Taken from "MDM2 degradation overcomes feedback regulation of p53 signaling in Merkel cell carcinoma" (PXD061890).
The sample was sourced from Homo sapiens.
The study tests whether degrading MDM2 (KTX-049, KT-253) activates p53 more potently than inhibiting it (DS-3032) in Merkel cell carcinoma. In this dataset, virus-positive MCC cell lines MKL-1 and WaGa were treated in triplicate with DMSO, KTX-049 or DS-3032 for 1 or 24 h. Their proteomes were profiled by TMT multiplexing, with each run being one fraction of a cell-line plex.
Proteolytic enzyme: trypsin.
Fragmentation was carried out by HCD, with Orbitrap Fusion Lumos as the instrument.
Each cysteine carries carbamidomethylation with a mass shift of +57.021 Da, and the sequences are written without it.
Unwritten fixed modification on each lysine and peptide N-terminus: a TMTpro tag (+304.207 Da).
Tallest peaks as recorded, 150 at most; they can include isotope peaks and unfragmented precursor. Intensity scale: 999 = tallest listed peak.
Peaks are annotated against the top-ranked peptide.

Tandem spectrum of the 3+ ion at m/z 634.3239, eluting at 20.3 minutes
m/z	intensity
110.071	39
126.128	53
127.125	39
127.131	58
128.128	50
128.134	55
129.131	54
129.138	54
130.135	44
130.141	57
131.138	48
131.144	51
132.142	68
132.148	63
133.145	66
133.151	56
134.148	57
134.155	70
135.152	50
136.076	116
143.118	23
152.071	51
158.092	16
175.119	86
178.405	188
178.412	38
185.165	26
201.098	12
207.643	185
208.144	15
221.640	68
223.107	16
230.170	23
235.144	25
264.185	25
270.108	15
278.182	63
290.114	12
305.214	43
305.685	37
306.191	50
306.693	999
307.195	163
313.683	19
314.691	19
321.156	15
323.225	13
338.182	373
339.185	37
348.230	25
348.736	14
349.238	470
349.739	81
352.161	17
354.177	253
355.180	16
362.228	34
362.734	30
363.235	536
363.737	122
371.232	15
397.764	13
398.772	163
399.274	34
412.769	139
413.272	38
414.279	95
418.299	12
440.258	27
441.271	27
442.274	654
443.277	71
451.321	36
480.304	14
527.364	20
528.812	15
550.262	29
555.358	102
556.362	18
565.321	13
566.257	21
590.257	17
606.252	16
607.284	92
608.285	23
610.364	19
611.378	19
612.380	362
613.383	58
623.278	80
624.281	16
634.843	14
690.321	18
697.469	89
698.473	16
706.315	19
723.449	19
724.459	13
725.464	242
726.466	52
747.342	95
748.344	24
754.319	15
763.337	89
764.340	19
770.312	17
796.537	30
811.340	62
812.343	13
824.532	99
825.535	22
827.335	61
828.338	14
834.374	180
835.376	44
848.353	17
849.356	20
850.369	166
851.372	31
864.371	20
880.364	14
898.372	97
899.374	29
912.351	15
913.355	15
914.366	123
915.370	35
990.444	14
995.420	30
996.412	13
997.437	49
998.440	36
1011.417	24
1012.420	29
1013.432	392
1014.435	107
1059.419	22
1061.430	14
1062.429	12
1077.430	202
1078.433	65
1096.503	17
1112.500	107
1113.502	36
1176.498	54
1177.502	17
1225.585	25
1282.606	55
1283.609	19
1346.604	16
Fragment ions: b3++ 306.693, b1 442.274, b4++ 363.235, y2 338.182, b3 612.380, b4 725.464, y9 1077.430, b3++ isotope 307.195, b5++ 412.769, y8 914.366, b4++ isotope 363.737, imm(Y) 136.076, b2 555.358, b5 824.532, a1 414.279, y5 607.284, a4 697.469, y1 175.119, b1 isotope 443.277, reporter ion 134.155, reporter ion 132.142, b1++ 221.640, reporter ion 133.145, y9 isotope 1078.433, b2++ 278.182, reporter ion 132.148, y7 827.335, b3 isotope 613.383, reporter ion 127.131, reporter ion 134.148, reporter ion 130.141, reporter ion 133.151, reporter ion 128.134, reporter ion 129.138, reporter ion 129.131, y10 1176.498, reporter ion 126.128, b4 isotope 726.466, reporter ion 131.144, reporter ion 128.128, reporter ion 135.152, reporter ion 131.138, reporter ion 130.135, intact tag 305.214, imm(H) 110.071, reporter ion 127.125, b5++ isotope 413.272, y2 isotope 339.185, y8 isotope 915.370, a5 796.537, y4 550.262, y5 isotope 608.285, b5 isotope 825.535, y9-H2O 1059.419, a2 527.364, b2 isotope 556.362, y5-NH3 590.257, y10 isotope 1177.502, y6 770.312, y12 1346.604, a4 isotope 698.473, y1-NH3 158.092, internal-GPD 270.108, y2-NH3 321.156, b7-H2O++ 528.812, y7 isotope 828.338
Peptide call: HIGLVYSGM[+31.9898]GPDYR [90%]
Modified residues: dioxidation on M9
Molecular formula: C78[13C]7H130N20[15N]2O25S
Calculated mass: 1899.9474 Da
Bond coverage: 12 of 13
Protein's organism: Homo sapiens
Order not fixed by the main ion series: P11-D12